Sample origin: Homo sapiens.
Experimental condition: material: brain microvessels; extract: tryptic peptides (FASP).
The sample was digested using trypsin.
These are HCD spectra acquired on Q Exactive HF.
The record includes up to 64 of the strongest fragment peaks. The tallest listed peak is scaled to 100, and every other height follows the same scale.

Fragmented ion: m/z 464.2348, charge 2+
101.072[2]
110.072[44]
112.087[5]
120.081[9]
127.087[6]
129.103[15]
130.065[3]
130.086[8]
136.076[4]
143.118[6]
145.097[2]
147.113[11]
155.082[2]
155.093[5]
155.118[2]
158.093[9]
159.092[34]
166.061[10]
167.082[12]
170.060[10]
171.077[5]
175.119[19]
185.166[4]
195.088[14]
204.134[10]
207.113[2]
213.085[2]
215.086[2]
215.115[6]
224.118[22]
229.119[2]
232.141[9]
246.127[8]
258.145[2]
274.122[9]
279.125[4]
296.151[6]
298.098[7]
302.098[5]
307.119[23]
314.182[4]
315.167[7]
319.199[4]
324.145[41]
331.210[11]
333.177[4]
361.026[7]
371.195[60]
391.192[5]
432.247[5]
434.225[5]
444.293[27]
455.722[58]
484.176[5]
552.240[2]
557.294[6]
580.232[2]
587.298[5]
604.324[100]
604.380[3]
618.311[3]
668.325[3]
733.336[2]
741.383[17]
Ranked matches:
1) WHC(cam)IVGR (99%)
Modified residues: carbamidomethylation on C3
Chemical formula: C41H62N14O9S
Share of listed intensity explained: 65%
Cleavages seen: 6 of 6
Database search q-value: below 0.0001
Residues whose order the peaks leave open: none
Explained peaks:
101.072[2] "unknown"
110.072[44] "immonium H"
112.087[5] "immonium R-NH3"
120.081[9] "unknown"
127.087[6] "unknown"
129.103[15] "unknown"
130.065[3] "unknown"
130.086[8] "unknown"
136.076[4] "unknown"
143.118[6] "unknown"
145.097[2] "unknown"
147.113[11] "unknown"
155.082[2] "unknown"
155.093[5] "unknown"
155.118[2] "unknown"
158.093[9] "y1-NH3"
159.092[34] "immonium W"
166.061[10] "unknown"
167.082[12] "unknown"
170.060[10] "unknown"
171.077[5] "unknown"
175.119[19] "y1"
185.166[4] "unknown"
195.088[14] "unknown"
204.134[10] "unknown"
207.113[2] "unknown"
213.085[2] "unknown"
215.086[2] "unknown"
215.115[6] "y2-NH3"
224.118[22] "unknown"
229.119[2] "unknown"
232.141[9] "y2"
246.127[8] "internal C(cam)I-CO"
258.145[2] "unknown"
274.122[9] "internal C(cam)I"
279.125[4] "unknown"
296.151[6] "a2"
298.098[7] "internal HC(cam)"
302.098[5] "unknown"
307.119[23] "unknown"
314.182[4] "y3-NH3"
315.167[7] "unknown"
319.199[4] "unknown"
324.145[41] "b2"
331.210[11] "y3"
333.177[4] "unknown"
361.026[7] "unknown"
371.195[60] "y6++"
391.192[5] "unknown"
432.247[5] "unknown"
434.225[5] "unknown"
444.293[27] "y4"
455.722[58] "precursor-NH3++"
484.176[5] "b3"
552.240[2] "unknown"
557.294[6] "unknown"
580.232[2] "unknown"
587.298[5] "y5-NH3"
604.324[100] "y5"
604.380[3] "unknown"
618.311[3] "unknown"
668.325[3] "unknown"
733.336[2] "unknown"
741.383[17] "y6"